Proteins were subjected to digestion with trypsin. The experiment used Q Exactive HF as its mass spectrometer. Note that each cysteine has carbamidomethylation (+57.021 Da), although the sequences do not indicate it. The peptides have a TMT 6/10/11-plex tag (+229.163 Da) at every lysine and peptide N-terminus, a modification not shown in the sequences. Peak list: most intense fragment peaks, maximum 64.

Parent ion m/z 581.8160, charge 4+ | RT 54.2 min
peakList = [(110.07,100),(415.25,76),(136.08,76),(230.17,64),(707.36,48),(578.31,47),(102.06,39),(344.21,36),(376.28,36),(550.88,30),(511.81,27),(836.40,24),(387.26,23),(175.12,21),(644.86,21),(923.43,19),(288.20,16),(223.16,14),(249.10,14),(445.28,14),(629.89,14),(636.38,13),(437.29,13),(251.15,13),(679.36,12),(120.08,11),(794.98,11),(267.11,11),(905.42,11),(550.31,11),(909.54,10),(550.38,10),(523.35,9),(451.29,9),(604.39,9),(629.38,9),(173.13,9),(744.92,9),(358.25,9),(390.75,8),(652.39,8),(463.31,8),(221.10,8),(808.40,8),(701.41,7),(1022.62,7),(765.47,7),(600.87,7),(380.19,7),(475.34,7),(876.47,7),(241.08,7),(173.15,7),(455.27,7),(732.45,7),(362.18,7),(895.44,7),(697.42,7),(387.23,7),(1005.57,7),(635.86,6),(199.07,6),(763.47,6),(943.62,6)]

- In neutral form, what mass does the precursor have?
  Using (m/z − 1.00728) × 4, the mass is 2323.235 Da.

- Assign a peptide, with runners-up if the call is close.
  NAYEESLEHLETFKR 0.99

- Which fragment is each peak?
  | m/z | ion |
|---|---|
| 175.12 | y1 |
| 390.75 | y4^2+ |
| 909.54 | y5 |
| 455.27 | y5^2+ |
| 1022.62 | y6 |
| 511.81 | y6^2+ |
| 387.23 | y7^3+ |
| 644.86 | y8^2+ |
| 701.41 | y9^2+ |
| 744.92 | y10^2+ |
| 344.21 | b1 |
| 415.25 | b2 |
| 578.31 | b3 |
| 707.36 | b4 |
| 836.40 | b5 |
| 923.43 | b6 |
| 763.47 | y4-NH3 |
| 635.86 | y8-H2O^2+ |
| 905.42 | b6-H2O |
| 387.26 | a2 |
| 550.31 | a3 |
| 679.36 | a4 |
| 808.40 | a5 |
| 895.44 | a6 |
| 223.16 | int. HL-CO |
| 249.10 | int. EH-H2O |
| 251.15 | int. HL |
| 267.11 | int. EH |
| 362.18 | int. LEH-H2O |
| 380.19 | int. LEH |
| 102.06 | imm E |
| 110.07 | imm H |
| 120.08 | imm F |
| 136.08 | imm Y |
| 230.17 | whole tag |

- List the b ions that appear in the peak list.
  b1, b2, b3, b4, b5 and b6.